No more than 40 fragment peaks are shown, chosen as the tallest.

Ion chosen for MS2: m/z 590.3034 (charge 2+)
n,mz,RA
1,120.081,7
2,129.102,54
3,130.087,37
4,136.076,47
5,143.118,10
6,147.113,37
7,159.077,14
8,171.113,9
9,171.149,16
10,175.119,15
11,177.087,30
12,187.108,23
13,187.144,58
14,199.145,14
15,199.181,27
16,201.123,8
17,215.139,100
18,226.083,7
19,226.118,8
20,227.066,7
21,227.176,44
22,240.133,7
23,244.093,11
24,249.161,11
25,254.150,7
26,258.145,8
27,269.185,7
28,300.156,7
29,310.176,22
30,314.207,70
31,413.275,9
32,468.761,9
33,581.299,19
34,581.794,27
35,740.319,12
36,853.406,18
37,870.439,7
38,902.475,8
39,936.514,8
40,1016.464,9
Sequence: QDLDRELYK (65%) or something else (35%)
Peak identities:
mz,ion
129.102,y1-H2O+
130.087,y1-NH3+
136.076,immonium Y
147.113,y1+
226.083,b2-H2O+
227.066,b2-NH3+
244.093,b2+
310.176,y2+
468.761,y7++
581.299,p-H2O++
581.794,p-NH3++
740.319,b6-NH3+
853.406,b7-NH3+
870.439,b7+
936.514,y7+
1016.464,b8-NH3+

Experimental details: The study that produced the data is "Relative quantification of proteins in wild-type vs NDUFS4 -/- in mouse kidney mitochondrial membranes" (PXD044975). Sample species: Mus musculus. Sample conditions: material: kidney mitochondrial membranes; genotype: Ndufs4 knockout (-/-); health: Leigh syndrome model; time: age 4-5 weeks. Enzyme used for proteolysis: trypsin. Fragment spectra were generated by HCD and measured on Q Exactive HF.